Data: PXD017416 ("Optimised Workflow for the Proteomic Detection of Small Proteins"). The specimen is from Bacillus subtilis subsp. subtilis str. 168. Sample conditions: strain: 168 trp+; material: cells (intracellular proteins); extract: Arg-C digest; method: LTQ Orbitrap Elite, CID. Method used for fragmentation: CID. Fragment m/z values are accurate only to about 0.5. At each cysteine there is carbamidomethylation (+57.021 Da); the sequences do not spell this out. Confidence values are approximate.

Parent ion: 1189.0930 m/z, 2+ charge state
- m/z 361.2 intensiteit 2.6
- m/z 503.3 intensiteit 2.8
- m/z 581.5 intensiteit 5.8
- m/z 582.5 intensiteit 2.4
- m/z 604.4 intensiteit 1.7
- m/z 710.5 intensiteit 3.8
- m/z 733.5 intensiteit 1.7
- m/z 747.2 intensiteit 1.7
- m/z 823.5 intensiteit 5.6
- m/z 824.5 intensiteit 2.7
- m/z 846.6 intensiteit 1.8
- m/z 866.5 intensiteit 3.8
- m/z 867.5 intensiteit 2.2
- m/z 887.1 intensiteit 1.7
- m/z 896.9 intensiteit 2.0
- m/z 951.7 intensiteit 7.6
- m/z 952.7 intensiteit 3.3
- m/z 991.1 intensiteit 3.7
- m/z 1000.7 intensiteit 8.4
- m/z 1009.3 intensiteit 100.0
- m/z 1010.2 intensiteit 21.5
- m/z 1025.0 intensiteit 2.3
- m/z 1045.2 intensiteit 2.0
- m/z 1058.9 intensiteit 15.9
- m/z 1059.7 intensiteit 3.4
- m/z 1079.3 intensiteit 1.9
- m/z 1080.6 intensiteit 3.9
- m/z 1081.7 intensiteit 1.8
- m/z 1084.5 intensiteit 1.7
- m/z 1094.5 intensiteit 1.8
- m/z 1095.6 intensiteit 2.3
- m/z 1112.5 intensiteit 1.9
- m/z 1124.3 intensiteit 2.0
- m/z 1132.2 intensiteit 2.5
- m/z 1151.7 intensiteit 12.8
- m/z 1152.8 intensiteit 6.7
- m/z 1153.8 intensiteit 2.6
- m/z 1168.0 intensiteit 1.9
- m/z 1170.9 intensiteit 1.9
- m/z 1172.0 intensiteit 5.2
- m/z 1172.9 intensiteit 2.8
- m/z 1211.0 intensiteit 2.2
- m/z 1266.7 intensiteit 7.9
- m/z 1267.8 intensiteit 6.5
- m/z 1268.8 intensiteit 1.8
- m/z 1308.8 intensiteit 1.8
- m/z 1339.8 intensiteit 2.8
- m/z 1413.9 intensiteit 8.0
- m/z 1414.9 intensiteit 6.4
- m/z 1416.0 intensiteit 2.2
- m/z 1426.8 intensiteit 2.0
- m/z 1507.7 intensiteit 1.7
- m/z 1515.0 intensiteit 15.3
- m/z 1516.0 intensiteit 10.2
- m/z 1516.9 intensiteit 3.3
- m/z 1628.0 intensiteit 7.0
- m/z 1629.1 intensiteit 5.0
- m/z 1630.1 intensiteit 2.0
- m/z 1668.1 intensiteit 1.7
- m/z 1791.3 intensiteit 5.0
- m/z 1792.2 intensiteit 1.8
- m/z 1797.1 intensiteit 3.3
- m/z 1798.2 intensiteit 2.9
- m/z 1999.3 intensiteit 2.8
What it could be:
1. NFVPEYLTFDAEKLEGTFTR 99%
Modified residues: none
Molecular formula: C110H161N25O34
Monoisotopic mass: 2376.1638 Da
Error: +3.2 ppm
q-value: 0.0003
Protein: Small ribosomal subunit protein uS4 (rpsD, P21466)
Position in protein: 159-178
Protein's organism: Bacillus subtilis
Neutral mass: 2376.171 Da
Peptide ends: one end was not made by the enzyme
Peaks accounted for:
* 581.5 = y5
* 582.5 = y5 isotope
* 710.5 = y6
* 823.5 = y7
* 824.5 = y7 isotope
* 846.6 = b7-17
* 951.7 = y8
* 952.7 = y8 isotope
* 1009.3 = y17^2+
* 1058.9 = y18^2+
* 1080.6 = y9
* 1081.7 = y9 isotope
* 1132.2 = y19^2+
* 1151.7 = y10
* 1152.8 = y10 isotope
* 1266.7 = y11
* 1267.8 = y11 isotope
* 1413.9 = y12
* 1414.9 = y12 isotope
* 1426.8 = b12
* 1515.0 = y13
* 1516.0 = y13 isotope
* 1628.0 = y14
* 1629.1 = y14 isotope
* 1797.1 = b15
* 1798.2 = b15 isotope